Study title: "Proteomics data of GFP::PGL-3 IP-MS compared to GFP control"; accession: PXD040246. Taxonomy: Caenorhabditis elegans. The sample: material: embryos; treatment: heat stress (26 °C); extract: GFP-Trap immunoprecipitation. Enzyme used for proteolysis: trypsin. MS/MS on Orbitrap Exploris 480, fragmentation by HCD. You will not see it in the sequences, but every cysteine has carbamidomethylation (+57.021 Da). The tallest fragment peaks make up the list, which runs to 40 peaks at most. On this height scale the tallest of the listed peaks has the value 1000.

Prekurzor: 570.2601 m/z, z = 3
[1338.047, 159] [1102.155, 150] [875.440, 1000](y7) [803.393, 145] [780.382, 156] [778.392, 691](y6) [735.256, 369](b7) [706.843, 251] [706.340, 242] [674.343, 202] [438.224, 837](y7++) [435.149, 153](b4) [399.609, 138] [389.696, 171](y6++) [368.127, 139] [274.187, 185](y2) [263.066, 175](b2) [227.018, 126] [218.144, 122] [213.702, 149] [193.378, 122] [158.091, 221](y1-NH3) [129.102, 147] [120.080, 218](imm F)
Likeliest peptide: M[+15.9949]DATANDVPPMFEVR
Confidence in the match: 90%
Lower-ranked matches: none
Formula: C72H113N19O25S2; Mass error: -0.7 ppm; Matched intensity: 64%; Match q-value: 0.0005; Protein: Protein disulfide-isomerase (pdi-3, G5ED07); Location: 419-433; Taxon: Caenorhabditis elegans; Precursor neutral mass: 1707.758 Da; Residues whose order the peaks leave open: M1-D2, A3-T4, A5-D7, P10-E13, V14-R15